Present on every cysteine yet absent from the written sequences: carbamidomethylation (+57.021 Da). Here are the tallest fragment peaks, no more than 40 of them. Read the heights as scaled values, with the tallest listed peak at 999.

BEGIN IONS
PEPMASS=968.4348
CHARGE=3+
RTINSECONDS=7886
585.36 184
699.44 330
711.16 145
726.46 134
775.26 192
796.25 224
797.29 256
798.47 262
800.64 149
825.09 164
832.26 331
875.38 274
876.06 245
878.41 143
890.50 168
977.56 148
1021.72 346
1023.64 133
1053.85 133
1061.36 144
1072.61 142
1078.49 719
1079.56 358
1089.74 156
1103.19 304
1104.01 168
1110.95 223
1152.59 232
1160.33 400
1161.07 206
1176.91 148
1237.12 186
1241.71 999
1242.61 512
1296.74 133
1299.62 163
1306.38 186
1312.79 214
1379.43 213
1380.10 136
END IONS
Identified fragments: y4 = 585.36, y5 = 699.44, b6 = 726.46, b7 = 797.29, b14^2+ = 832.26, y7 = 977.56, b17^2+ = 1021.72, b9 = 1023.64, y16^2+ = 1053.85, y8 = 1078.49, y8 isotope = 1079.56, y17^2+ = 1089.74, b18^2+ = 1103.19, b10 = 1152.59, b19^2+ = 1160.33, y9 or b20^2+ = 1241.71, b21-H2O^2+ = 1296.74, b11 = 1299.62, y10 = 1312.79, b22^2+ = 1379.43
Likeliest peptide: THNPEFALLEFYEAYTDYNYQM(+15.99)K
Reliability: secure, 99%
Mods: oxidation on M22
Elemental formula: C134H183N29O42S
Error: +1.0 ppm
Share of listed intensity explained: 59%
Backbone bonds with an ion: 13 of 22
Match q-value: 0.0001
Taxon: Bdellovibrio bacteriovorus
Observed mass: 2902.283 Da
Order not fixed by the main ion series: T1-F6, Y12-E13, Y20-M22

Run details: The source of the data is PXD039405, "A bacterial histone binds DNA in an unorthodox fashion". Sample conditions: organism: Bdellovibrio bacteriovorus; material: cells; extract: sucrose gradient top fraction (soluble cytosolic proteins); method: LTQ Orbitrap Velos, CID, 120 min stepped gradient. enzyme=trypsin. Fragmentation method: CID. Fragment m/z values are accurate only to about 0.5.